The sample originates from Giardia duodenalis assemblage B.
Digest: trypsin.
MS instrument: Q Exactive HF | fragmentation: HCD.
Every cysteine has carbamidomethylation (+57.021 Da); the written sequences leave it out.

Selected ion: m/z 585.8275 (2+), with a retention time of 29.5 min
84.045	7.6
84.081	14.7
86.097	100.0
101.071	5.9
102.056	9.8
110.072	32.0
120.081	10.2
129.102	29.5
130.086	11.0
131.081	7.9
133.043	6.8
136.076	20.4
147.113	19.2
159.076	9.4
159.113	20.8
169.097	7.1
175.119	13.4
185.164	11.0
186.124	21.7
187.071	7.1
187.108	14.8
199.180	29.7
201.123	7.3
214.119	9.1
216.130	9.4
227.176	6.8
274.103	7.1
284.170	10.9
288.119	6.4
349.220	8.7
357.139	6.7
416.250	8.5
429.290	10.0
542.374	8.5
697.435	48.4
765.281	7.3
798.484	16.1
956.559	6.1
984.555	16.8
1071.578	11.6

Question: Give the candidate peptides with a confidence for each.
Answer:
1. VSGETPLQLAR (almost certain, 99%)

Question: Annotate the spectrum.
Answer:
* 84.045 = immonium E-H2O
* 86.097 = immonium L/I
* 101.071 = immonium Q
* 102.056 = immonium E
* 159.076 = internal GE-CO
* 159.113 = a2
* 169.097 = b2-H2O
* 175.119 = y1
* 187.071 = internal GE
* 187.108 = b2
* 274.103 = internal SGE
* 288.119 = internal GET
* 349.220 = y6++
* 697.435 = y6
* 798.484 = y7
* 984.555 = y9
* 1071.578 = y10

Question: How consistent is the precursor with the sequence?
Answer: Theoretical m/z 585.8275; mass error 0.0 ppm.

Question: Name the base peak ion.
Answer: The annotation at m/z 86.097 is immonium L/I, which stands for the immonium ion of leucine or isoleucine.

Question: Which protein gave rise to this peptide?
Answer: non-specific serine/threonine protein kinase (QR46_0265, A0A132P051), residues 566 to 576.